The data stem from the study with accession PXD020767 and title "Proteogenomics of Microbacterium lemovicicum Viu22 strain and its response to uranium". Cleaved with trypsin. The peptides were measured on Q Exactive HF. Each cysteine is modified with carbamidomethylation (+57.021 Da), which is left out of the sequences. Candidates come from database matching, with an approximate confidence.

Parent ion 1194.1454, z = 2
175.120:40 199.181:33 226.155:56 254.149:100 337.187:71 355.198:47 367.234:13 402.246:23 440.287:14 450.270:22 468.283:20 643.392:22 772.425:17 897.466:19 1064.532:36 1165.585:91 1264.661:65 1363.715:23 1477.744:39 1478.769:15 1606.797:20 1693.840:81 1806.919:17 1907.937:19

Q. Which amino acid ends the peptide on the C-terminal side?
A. It is arginine (R).

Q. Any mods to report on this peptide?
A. No, none to report.

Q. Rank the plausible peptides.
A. LLPGVTLSENVVTYEEQILNR (almost certain)

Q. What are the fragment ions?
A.
175.120: y1
199.181: a2
254.149: int(PGV)
355.198: int(PGVT)
367.234: int(LPGV)
402.246: y3
468.283: int(PGVTL)
643.392: y5
772.425: y6
1064.532: y8
1165.585: y9
1264.661: y10
1363.715: y11
1477.744: y12
1606.797: y13
1693.840: y14
1806.919: y15
1907.937: y16

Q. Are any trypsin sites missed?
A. None present.

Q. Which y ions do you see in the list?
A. y1, y3, y5, y6, y8, y9, y10, y11, y12, y13, y14, y15 and y16.

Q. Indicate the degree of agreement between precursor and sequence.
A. The deviation from the calculated m/z of 1194.1445 is +0.8 ppm.

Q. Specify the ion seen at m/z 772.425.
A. What appears at m/z 772.425 is y6, namely the last 6 residues (EQILNR), charge 1+.